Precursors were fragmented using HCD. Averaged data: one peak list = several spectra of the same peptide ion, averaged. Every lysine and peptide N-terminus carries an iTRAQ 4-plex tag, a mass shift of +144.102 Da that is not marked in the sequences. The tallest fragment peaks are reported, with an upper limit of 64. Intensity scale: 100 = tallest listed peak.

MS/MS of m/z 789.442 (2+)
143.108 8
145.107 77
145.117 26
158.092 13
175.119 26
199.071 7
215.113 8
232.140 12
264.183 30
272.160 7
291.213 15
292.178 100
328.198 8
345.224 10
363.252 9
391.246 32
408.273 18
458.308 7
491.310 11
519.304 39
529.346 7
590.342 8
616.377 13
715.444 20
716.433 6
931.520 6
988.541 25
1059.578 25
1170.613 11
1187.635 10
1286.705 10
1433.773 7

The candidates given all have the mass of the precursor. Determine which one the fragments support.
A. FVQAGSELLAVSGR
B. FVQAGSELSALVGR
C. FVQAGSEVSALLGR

C fits best. b and y ions matched in the spectrum: 12 for A, 12 for B and 16 for C.

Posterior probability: 0.99
Assignments:
145.107,cleaved tag
158.092,y1-NH3
175.119,y1
215.113,y2-NH3
232.140,y2
264.183,a1
272.160,internal SAL
292.178,b1
328.198,y3-NH3
345.224,y3
363.252,a2
391.246,b2
458.308,y4
491.310,a3
519.304,b3
529.346,y5
590.342,b4
616.377,y6
715.444,y7
931.520,y9
988.541,y10
1059.578,y11
1170.613,y12-NH3
1187.635,y12
1286.705,y13